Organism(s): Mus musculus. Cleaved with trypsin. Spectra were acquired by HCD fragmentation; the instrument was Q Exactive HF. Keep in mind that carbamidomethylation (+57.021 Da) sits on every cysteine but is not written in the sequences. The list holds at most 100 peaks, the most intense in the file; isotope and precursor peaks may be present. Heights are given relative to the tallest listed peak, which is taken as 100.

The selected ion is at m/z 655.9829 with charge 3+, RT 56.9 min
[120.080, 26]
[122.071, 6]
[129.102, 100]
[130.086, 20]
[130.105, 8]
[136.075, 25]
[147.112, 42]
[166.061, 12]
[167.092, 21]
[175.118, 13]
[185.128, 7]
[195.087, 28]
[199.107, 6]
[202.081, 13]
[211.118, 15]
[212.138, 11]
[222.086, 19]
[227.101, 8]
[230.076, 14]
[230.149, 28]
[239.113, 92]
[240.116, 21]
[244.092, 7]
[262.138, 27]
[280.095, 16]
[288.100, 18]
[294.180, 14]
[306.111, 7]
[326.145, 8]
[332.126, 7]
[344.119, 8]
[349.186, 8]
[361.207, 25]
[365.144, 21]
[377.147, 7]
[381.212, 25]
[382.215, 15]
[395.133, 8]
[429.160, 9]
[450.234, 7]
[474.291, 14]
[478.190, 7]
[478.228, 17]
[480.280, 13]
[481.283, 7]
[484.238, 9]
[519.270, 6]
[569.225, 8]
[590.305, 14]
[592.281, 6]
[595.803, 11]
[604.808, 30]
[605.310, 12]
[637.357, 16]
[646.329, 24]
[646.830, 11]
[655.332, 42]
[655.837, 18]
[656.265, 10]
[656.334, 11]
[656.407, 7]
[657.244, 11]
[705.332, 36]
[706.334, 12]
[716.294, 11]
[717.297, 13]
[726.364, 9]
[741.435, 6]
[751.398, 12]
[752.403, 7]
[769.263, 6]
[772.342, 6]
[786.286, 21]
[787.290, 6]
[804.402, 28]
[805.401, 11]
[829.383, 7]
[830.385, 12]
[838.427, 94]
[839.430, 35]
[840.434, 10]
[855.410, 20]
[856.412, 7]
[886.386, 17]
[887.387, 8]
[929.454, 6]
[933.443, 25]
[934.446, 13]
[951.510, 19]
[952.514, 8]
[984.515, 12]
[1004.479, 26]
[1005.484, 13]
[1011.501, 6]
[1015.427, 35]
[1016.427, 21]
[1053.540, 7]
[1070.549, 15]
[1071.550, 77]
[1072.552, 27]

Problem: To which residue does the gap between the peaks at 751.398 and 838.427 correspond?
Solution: The two peaks differ by 87.029; this matches serine (S), residue mass 87.032.

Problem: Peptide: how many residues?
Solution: The peptide is 18 residues long.

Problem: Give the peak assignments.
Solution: 147.112 y1, 262.138 y2, 361.207 y3, 474.291 y4, 637.357 y5, 751.398 y6, 838.427 y7, 951.510 y8, 230.149 b2, 772.342 b8, 886.386 b9, 1015.427 b10, 129.102 y1-H2O, 130.086 y1-NH3, 212.138 b2-H2O, 230.076 int. DGG, 344.119 int. DGGN, 365.144 int. SNY, 429.160 int. PESD, 478.228 int. ISNY, 136.075 imm(Y), 130.105 y1-H2O isotope, 752.403 y6 isotope, 839.430 y7 isotope, 840.434 y7 2nd isotope, 887.387 b9 isotope, 952.514 y8 isotope, 1016.427 b10 isotope

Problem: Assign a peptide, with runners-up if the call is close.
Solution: TKPESDGGNEISNYLVDK [secure]

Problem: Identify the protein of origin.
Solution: Titin (Ttn, A2ASS6), residues 31050 to 31067.

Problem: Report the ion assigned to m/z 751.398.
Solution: At m/z 751.398: y6, corresponding to the last 6 residues (NYLVDK), charge 1+.

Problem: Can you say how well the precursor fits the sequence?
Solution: The deviation from the calculated m/z of 655.9848 is -3.0 ppm.

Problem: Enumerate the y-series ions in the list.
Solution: y1, y2, y3, y4, y5, y6, y7 and y8.